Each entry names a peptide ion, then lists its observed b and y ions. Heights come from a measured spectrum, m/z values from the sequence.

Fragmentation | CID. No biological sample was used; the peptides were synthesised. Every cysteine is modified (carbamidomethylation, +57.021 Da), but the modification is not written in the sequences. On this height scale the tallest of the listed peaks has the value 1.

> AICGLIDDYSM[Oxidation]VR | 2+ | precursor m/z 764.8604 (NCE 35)
672.800|1.00(y11^2)  901.372|0.89(y7)  1014.456|0.70(y8)  628.349|0.34(b6)  515.265|0.33(b5)  1184.562|0.24(y10)
508.255|0.24(y4)  786.345|0.19(y6)  402.181|0.15(b4)  671.318|0.14(y5)  1021.466|0.13(b9)  743.376|0.11(b7)
1354.602|0.09(b12)  421.223|0.09(y3)  1127.540|0.07(y9)  858.403|0.07(b8)  345.159|0.07(b3)  1255.533|0.06(b11)
1344.592|0.06(y11)  1108.498|0.05(b10)  274.187|0.05(y2)  729.342|0.03(y12^2)  564.274|0.01(y9^2)  592.784|0.01(y10^2)

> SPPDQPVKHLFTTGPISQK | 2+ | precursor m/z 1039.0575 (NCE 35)
947.015|1.00(y17^2)  1228.668|0.85(y11)  831.457|0.73(y8)  1552.885|0.57(y14)  995.541|0.43(y18^2)  978.525|0.41(y9)
1246.658|0.40(b11)  1091.609|0.36(y10)  840.975|0.35(y15^2)  1099.589|0.31(b10)  966.005|0.28(b18^2)  629.362|0.27(y6)
1795.970|0.27(y16)  1356.763|0.26(y12)  730.409|0.25(y7)  1448.753|0.23(b13)  525.230|0.23(b5)  849.446|0.20(b8)
858.459|0.18(b16^2)  901.975|0.17(b17^2)  1715.911|0.16(b16)  1505.775|0.15(b14)  1347.706|0.15(b12)  721.352|0.14(b7)
362.203|0.14(y3)  986.505|0.14(b9)  572.340|0.12(y5)  1893.023|0.11(y17)  776.946|0.11(y14^2)  1680.943|0.06(y15)
898.489|0.06(y16^2)  397.172|0.05(b4)  674.356|0.04(b12^2)  1455.832|0.04(y13)  728.420|0.04(y13^2)  1802.944|0.03(b17)
801.917|0.03(b15^2)  753.391|0.03(b14^2)  622.283|0.02(b6)  623.833|0.02(b11^2)  475.287|0.02(y4)  678.885|0.01(y12^2)
1602.828|0.01(b15)  550.298|0.01(b10^2)  546.308|0.01(y10^2)

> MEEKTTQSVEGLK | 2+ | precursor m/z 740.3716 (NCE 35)
962.515|1.00(y9)  861.468|0.66(y8)  610.330|0.50(y11^2)  610.777|0.50(b11^2)  720.323|0.44(b6)  390.133|0.40(b3)
848.382|0.39(b7)  619.276|0.32(b5)  446.261|0.32(y4)  518.228|0.31(b4)  674.851|0.30(y12^2)  667.319|0.28(b12^2)
1220.546|0.22(b11)  317.218|0.21(y3)  760.420|0.21(y7)  424.695|0.18(b7^2)  1163.525|0.18(b10)  632.361|0.13(y6)
1034.482|0.12(b9)  545.329|0.11(y5)  582.266|0.11(b10^2)  1219.653|0.10(y11)  1333.630|0.10(b12)  1090.610|0.05(y10)
261.090|0.04(b2)  468.211|0.04(b8^2)  316.684|0.04(y6^2)

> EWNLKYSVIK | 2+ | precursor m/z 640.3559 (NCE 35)
575.835|1.00(y9^2)  737.456|0.70(y6)  850.540|0.53(y7)  964.583|0.46(y8)  1133.599|0.44(b9)  1020.515|0.41(b8)
567.303|0.41(b9^2)  260.197|0.40(y2)  543.256|0.39(b4)  1150.662|0.33(y9)  482.795|0.29(y8^2)  510.761|0.27(b8^2)
446.297|0.26(y4)  430.172|0.24(b3)  834.414|0.22(b6)  316.129|0.20(b2)  461.227|0.13(b7^2)  417.711|0.13(b6^2)
359.265|0.11(y3)  921.446|0.10(b7)  671.351|0.08(b5)  369.231|0.04(y6^2)  336.179|0.03(b5^2)

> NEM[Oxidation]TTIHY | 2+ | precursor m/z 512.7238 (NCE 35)
781.355|1.00(y6)  634.320|0.60(y5)  422.187|0.50(b7^2)  319.140|0.44(y2)  244.093|0.37(b2)  533.272|0.32(y4)
432.224|0.28(y3)  455.702|0.27(y7^2)  391.128|0.25(b3)  391.181|0.25(y6^2)  492.176|0.14(b4)  843.367|0.12(b7)
182.081|0.09(y1)  706.308|0.06(b6)  593.224|0.04(b5)  910.398|0.03(y7)  317.663|0.01(y5^2)  267.140|0.01(y4^2)

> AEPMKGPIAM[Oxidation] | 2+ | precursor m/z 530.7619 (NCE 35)
430.722|1.00(y8^2)  860.437|0.09(y8)  895.471|0.03(b9)  824.433|0.03(b8)  201.087|0.03(b2)  504.249|0.02(y5)
237.090|0.02(y2)  166.053|0.01(y1)  557.275|0.01(b5)  447.227|0.01(y4)  632.344|0.01(y6)  429.180|0.01(b4)
448.239|0.01(b9^2)  495.243|0.01(y9^2)  763.384|0.01(y7)  614.297|0.01(b6)  298.140|0.01(b3)  711.349|0.01(b7)
350.174|0.01(y3)  279.141|0.01(b5^2)  356.178|0.01(b7^2)

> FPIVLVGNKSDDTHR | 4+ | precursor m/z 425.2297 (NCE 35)
517.614|1.00(y14^3)  515.239|0.76(y9^2)  621.315|0.56(y11^2)  564.773|0.46(y10^2)  207.116|0.44(y3^2)  643.279|0.42(y5)
643.343|0.42(b12^2)  485.263|0.30(y13^3)  570.365|0.26(b5)  670.849|0.24(y12^2)  376.851|0.14(y10^3)  457.281|0.12(b4)
245.128|0.12(b2)  414.546|0.11(y11^3)  312.178|0.11(y2)  413.226|0.10(y3)  447.569|0.09(y12^3)  486.728|0.07(y8^2)
156.593|0.07(y2^2)  343.828|0.06(y9^3)  175.119|0.05(y1)  365.659|0.05(y6^2)  215.098|0.05(y5^3)  358.213|0.04(b3)
528.253|0.04(y4)  528.316|0.04(b10^2)  264.630|0.03(y4^2)  585.830|0.03(b11^2)  669.433|0.03(b6)  176.756|0.03(y4^3)
429.707|0.03(y7^2)  730.311|0.02(y6)  244.109|0.02(y6^3)  508.600|0.02(b14^3)  727.392|0.01(y13^2)  693.867|0.01(b13^2)
726.455|0.01(b7)  286.807|0.01(y7^3)  840.498|0.01(b8)  322.143|0.01(y5^2)  1029.471|0.01(y9)  138.413|0.01(y3^3)
968.593|0.01(b9)  858.406|0.01(y7)  775.918|0.01(y14^2)

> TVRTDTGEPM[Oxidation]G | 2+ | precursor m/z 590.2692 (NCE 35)
860.411|1.00(b8)  320.127|0.61(y3)  552.753|0.29(b10^2)  674.347|0.05(b6)  573.299|0.04(b5)  979.415|0.04(y9)
357.224|0.04(b3)  823.314|0.03(y8)  731.368|0.03(b7)  223.075|0.02(y2)  479.235|0.02(b9^2)  506.192|0.02(y5)
607.239|0.01(y6)  957.464|0.01(b9)  458.272|0.01(b4)  201.123|0.01(b2)  449.170|0.01(y4)  490.211|0.01(y9^2)
722.266|0.01(y7)  287.153|0.01(b5^2)

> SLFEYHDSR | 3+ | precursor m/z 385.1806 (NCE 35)
477.209|1.00(y7^2)  477.234|1.00(b4)  201.123|0.10(b2)  339.154|0.02(y5^2)  403.675|0.02(y6^2)  262.151|0.02(y2)
533.751|0.01(y8^2)  175.119|0.01(y1)  677.300|0.01(y5)  348.192|0.01(b3)  490.211|0.01(b8^2)  377.178|0.01(y3)
514.237|0.01(y4)  446.695|0.01(b7^2)  257.622|0.01(y4^2)  806.343|0.01(y6)  640.298|0.01(b5)  189.093|0.01(y3^2)